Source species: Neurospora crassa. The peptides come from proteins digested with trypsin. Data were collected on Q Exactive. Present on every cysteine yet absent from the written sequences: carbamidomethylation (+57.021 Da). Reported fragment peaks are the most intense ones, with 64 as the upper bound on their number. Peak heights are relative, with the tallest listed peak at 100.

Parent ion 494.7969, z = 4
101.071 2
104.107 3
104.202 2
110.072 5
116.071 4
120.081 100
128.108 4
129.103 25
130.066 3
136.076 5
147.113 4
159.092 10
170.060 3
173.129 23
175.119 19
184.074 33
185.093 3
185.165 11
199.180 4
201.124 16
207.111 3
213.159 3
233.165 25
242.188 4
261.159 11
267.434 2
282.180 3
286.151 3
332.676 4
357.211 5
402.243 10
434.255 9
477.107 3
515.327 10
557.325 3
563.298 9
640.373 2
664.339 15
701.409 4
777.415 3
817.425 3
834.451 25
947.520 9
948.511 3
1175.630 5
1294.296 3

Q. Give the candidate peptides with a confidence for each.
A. FLVTVIKDLLGLTEMKR
Confidence in the match: very strong

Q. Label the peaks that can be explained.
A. 175.119 -> y1 +R; 434.255 -> y3 +MK; 563.298 -> y4 +E; 664.339 -> y5 +T; 332.676 -> y5++; 777.415 -> y6 +L; 834.451 -> y7 +G; 947.520 -> y8 +L; 1175.630 -> y10 +DL; 261.159 -> b2 +FL; 515.327 -> b9++; 817.425 -> y7-NH3; 233.165 -> a2; 173.129 -> int. VT-CO; 185.165 -> int. LV-CO; 201.124 -> int. VT; 213.159 -> int. LV; 242.188 -> int. IK; 357.211 -> int. IKD; 120.081 -> immonium F

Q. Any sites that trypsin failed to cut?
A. Yes, 2; the enzyme did not cut after K7 and K16.

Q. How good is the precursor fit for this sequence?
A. m/z (calc) = 494.7958; error = +2.3 ppm.